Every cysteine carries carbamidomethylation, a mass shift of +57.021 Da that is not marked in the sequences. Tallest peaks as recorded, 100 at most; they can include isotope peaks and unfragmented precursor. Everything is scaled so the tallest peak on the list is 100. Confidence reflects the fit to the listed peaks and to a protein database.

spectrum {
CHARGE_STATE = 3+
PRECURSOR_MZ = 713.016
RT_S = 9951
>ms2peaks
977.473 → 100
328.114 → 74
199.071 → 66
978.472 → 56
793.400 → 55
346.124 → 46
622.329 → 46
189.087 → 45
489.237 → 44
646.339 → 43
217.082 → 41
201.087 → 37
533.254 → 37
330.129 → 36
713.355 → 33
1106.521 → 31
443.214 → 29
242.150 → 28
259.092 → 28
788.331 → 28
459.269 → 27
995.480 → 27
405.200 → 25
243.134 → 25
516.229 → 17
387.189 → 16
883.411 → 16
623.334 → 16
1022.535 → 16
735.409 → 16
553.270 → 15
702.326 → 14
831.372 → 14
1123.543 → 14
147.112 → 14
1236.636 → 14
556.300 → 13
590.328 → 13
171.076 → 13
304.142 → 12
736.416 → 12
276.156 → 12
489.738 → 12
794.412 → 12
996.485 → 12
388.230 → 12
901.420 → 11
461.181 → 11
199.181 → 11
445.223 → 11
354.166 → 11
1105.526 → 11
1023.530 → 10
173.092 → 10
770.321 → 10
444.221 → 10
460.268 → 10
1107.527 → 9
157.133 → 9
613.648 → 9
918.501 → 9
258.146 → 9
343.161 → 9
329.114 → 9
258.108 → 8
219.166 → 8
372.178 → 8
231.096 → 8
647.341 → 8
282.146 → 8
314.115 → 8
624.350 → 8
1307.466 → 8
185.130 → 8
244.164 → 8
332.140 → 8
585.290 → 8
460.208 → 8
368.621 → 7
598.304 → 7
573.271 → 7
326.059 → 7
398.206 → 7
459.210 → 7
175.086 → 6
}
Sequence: DTELAEELLQW[Oxidation]FLQEEK
Est. probability: 0.90
Modified residues: oxidation on W11 | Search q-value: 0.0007 | Observed mass: 2136.026 Da | Order taken from the database: D1-T2, A5-E7
Labelled peaks: 147.11 [y1+]; 276.16 [y2+]; 405.20 [y3+]; 533.25 [y4+]; 646.34 [y5+]; 793.40 [y6+]; 995.48 [y7+]; 1123.54 [y8+]; 1236.64 [y9+]; 217.08 [b2+]; 346.12 [b3+]; 459.21 [b4+]; 788.33 [b7+]; 901.42 [b8+]; 258.15 [y2-H2O+]; 387.19 [y3-H2O+]; 516.23 [y4-NH3+]; 977.47 [y7-H2O+]; 489.24 [y7-H2O++]; 1105.53 [y8-H2O+]; 1106.52 [y8-NH3+]; 553.27 [y8-H2O++]; 199.07 [b2-H2O+]; 328.11 [b3-H2O+]; 770.32 [b7-H2O+]; 883.41 [b8-H2O+]; 189.09 [a2+]; 157.13 [internal LA-CO]; 173.09 [internal AE-CO]; 185.13 [internal LA]; 201.09 [internal AE]; 231.10 [internal TE]; 242.15 [internal LQ]; 243.13 [internal EL]; 258.11 [internal QE]; 259.09 [internal EE]; 330.13 [internal AEE]; 354.17 [internal EEL-H2O]; 372.18 [internal EEL]; 443.21 [internal ELAE]; 444.22 [internal LQW[Oxidation]]; 329.11 [b3-H2O+ isotope]; 489.74 [y7-H2O++ isotope]; 647.34 [y5+ isotope]; 978.47 [y7-H2O+ isotope]; 996.49 [y7+ isotope]; 1107.53 [y8-NH3+ isotope]

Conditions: Sample organism: Mus musculus. Experimental condition: strain: Pkd1 flox/flox; Pax8rtTA; TetOCre; material: primary kidney cell culture; extract: anti-Anks3 immunoprecipitate, 75 kDa gel band. Cleaved with trypsin. Mass spectrometer used: Q Exactive Plus.